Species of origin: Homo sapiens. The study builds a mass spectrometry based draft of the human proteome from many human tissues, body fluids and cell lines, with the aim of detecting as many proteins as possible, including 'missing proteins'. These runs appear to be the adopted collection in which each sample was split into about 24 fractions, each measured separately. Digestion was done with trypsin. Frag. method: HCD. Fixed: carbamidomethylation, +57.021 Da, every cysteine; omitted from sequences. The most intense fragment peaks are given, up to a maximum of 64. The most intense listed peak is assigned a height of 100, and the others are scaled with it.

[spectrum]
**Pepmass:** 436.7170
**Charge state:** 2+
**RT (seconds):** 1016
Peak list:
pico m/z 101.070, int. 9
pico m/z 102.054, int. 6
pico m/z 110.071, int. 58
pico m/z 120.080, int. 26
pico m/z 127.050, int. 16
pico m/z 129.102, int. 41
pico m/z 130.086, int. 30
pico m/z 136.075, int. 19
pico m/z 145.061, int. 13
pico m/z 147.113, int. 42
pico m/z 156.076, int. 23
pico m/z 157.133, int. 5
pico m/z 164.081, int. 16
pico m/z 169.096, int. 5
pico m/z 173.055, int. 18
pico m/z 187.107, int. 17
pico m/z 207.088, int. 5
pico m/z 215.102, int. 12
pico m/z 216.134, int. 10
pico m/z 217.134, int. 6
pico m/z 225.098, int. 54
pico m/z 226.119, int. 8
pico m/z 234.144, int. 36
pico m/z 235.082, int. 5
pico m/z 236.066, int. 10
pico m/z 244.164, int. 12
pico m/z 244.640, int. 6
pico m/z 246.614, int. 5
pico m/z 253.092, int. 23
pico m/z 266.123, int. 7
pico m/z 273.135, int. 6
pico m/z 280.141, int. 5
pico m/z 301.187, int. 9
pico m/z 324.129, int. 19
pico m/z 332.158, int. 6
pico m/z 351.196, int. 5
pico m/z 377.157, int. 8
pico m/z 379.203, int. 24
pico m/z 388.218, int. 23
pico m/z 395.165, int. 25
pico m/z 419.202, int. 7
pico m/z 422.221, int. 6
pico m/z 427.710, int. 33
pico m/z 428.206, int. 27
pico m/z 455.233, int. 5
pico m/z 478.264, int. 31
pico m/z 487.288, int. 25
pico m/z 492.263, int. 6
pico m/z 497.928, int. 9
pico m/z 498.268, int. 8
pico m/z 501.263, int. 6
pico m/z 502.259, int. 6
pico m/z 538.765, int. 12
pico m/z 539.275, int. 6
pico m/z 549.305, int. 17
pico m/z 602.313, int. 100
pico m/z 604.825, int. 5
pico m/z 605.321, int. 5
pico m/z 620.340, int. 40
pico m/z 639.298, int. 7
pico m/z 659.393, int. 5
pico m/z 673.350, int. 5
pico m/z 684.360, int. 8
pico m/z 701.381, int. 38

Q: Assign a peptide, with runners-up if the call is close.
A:
1. N[Deamidated]HAAPFSK	99%

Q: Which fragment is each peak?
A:
imm(H)	110.071
a2	225.098
y1	147.113
y1-H2O	129.102
y6	620.340
y2	234.144
parent-H2O++	427.710
y4	478.264
y1-NH3	130.086
parent-NH3++	428.206
imm(F)	120.080
b4	395.165
y7++	379.203
b2	253.092
b3	324.129
y5	549.305
y2-H2O	216.134
b2-NH3	236.066
b4-H2O	377.157
internal PFS	332.158
b2-H2O	235.082
b5++	246.614
internal HAA	280.141
internal AP	169.096

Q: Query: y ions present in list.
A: y1, y2, y4, y5, y6 and y7.